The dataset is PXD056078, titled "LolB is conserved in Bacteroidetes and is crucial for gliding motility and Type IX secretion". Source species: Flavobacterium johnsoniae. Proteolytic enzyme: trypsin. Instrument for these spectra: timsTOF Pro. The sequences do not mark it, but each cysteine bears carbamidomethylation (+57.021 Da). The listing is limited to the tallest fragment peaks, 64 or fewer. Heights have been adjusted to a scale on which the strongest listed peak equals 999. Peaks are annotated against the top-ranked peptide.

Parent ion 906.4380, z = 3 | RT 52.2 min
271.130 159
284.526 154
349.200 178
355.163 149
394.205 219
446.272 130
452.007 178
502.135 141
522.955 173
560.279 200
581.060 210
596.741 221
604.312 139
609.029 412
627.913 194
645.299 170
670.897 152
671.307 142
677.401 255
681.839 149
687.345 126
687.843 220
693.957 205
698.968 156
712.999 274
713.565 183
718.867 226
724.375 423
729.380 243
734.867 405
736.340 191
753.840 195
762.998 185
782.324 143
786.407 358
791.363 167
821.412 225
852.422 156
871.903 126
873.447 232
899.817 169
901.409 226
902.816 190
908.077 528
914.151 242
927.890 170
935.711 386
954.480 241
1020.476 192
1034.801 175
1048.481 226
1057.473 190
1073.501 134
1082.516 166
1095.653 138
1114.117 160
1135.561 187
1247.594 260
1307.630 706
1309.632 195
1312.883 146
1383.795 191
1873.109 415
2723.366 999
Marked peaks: 446.272 (y4), 604.312 (b5), 645.299 (y11-H2O^2), 724.375 (y6), 791.363 (y13-NH3^2), 852.422 (y7), 1020.476 (b8), 1048.481 (y17-H2O^2), 1082.516 (y9), 1247.594 (b10), 1307.630 (y11)
ID: LYAQQWTEVQYPQETQYDLTGR - strong
PTMs: none
Formula: C122H177N31O40
Monoisotopic mass: 2716.2769 Da
Precursor mass error: +5.6 ppm
Matched intensity: 18%
Backbone bonds with an ion: 8 of 21
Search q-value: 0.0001
Source protein: RagB/SusD domain protein (Fjoh_0404, A5FMX2)
Position in protein: 64-85